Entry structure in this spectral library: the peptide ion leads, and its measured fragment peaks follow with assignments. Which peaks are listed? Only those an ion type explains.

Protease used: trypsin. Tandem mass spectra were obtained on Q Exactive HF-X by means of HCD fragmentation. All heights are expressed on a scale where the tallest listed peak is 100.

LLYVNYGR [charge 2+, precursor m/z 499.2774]
86.097  100 = immonium L/I, 771.378  48 = y6, 199.181  46 = a2
72.081  32 = immonium V, 136.076  31 = immonium Y, 608.313  22 = y5
509.247  19 = y4, 227.176  19 = b2, 175.119  18 = y1
884.465  8 = y7, 112.087  4 = immonium R-NH3, 395.203  3 = y3
ID confidence: 99%

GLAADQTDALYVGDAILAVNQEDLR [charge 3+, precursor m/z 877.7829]
944.476  100 = y8, 1057.563  85 = y9, 873.440  72 = y7
774.372  50 = y6, 288.203  45 = y2, 956.472  33 = b10
1119.536  32 = b11, 1356.693  24 = y12, 435.187  21 = internal YVGD
1461.673  19 = b15, 1170.628  17 = y10, 1413.713  16 = y13
660.322  15 = y5, 272.123  13 = internal VGD, 242.149  13 = b3
343.160  12 = internal VGDA, 1218.593  12 = b12, 357.176  11 = internal GDAI
401.203  11 = internal TDAL, 1101.510  11 = b11-H2O, 938.462  9 = b10-H2O
244.093  9 = internal DQ, 185.128  9 = internal LA, 642.311  9 = y5-H2O
532.269  9 = y4
ID confidence: 99%

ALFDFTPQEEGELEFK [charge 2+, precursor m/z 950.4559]
1205.568  100 = y10, 185.128  24 = b2, 447.223  23 = b4
157.133  22 = a2, 1306.605  21 = y11, 263.101  17 = internal FD
603.286  15 = y10(2+), 226.118  13 = internal PQ, 1568.706  13 = y13
147.113  12 = y1, 294.181  12 = y2, 851.414  11 = y7
1453.679  11 = y12, 536.306  10 = y4, 670.268  10 = internal PQEEGE
249.123  9 = internal FT, 722.370  9 = y6, 376.184  9 = internal LFD
364.150  8 = internal DFT, 355.158  7 = internal PQE, 718.340  7 = y12-H2O(2+)
1108.511  6 = y9, 511.214  6 = internal FDFT, 187.069  6 = internal EG
199.107  5 = internal TP, 235.107  5 = internal FD-CO
ID confidence: 99%